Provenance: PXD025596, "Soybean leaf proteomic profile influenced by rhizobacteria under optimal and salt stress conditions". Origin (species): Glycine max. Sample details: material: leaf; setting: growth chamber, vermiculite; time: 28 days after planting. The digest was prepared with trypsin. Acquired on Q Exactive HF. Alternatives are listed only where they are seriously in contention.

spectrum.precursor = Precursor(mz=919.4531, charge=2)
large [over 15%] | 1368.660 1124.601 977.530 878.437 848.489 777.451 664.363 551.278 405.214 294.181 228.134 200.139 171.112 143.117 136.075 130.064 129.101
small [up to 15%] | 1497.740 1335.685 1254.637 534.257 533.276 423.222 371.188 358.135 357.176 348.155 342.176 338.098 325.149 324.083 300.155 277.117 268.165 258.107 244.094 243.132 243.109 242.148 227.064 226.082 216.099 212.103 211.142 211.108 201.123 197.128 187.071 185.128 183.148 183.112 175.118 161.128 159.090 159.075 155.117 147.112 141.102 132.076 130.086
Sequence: NLNQDEFEALLQEFK
Chance of being right: 0.99
Other possibilities: none found
Mods: none
Calculated mass: 1836.8894 Da
Precursor error: +1.2 ppm
Matched intensity: 66%
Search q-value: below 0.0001
Neutral mass: 1836.892 Da
Matched peaks: 129.101 -> y(1)-H2O | 130.086 -> y(1)-NH3 | 147.112 -> y(1) | 185.128 -> int. AL | 200.139 -> a(2) | 211.108 -> b(2)-NH3 | 216.099 -> int. QD-CO | 228.134 -> b(2) | 242.148 -> int. LQ | 243.109 -> int. NQ | 244.094 -> int. QD | 258.107 -> int. QE | 277.117 -> int. EF | 294.181 -> y(2) | 325.149 -> b(3)-NH3 | 342.176 -> b(3) | 348.155 -> int. FEA | 358.135 -> int. NQD | 371.188 -> int. LQE | 405.214 -> y(3)-H2O | 423.222 -> y(3) | 533.276 -> y(4)-H2O | 534.257 -> y(4)-NH3 | 551.278 -> y(4) | 664.363 -> y(5) | 777.451 -> y(6) | 848.489 -> y(7) | 977.530 -> y(8) | 1124.601 -> y(9) | 1368.660 -> y(11)